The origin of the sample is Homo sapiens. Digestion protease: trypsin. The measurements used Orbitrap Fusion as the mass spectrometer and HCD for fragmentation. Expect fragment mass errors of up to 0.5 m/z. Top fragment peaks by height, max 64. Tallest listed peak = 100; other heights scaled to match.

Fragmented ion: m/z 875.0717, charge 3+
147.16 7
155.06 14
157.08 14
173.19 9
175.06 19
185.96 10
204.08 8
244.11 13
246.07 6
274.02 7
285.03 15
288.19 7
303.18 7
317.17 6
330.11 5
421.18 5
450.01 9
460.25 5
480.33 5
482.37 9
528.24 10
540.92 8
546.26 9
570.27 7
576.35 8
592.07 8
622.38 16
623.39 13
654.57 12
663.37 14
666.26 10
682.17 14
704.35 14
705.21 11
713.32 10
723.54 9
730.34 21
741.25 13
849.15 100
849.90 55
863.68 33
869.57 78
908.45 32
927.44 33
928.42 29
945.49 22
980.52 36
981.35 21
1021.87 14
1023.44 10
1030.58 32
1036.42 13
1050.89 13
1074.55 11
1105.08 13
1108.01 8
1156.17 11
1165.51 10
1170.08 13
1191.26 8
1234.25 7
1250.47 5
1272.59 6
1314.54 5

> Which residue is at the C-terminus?
Arginine (R)

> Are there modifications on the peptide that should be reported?
No, none.

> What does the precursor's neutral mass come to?
Multiplying (m/z − 1.00728) by 3 gives a neutral mass of 2622.193 Da.

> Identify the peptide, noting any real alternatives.
* RRQEEIDYRPDGGAGDADFHYR (99%)

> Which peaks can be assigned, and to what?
{"849.15": "y15++", "980.52": "y8", "927.44": "b7", "908.45": "b16++", "730.34": "b11++", "981.35": "y8 13C", "175.06": "y1", "622.38": "y4", "157.08": "y1-H2O or b2++", "1156.17": "y20++", "1165.51": "y11", "570.27": "b4", "1234.25": "y21++", "460.25": "y13+++"}

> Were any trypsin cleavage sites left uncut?
Missed cleavage count: 2; located after R1 and R2.

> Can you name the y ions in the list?
y1, y4, y8, y11, y13, y15, y20 and y21.

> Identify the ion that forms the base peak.
m/z 849.15 corresponds to y15++, i.e. the last 15 residues (YRPDGGAGDADFHYR), charge 2+.

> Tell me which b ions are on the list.
b4, b7, b11 and b16.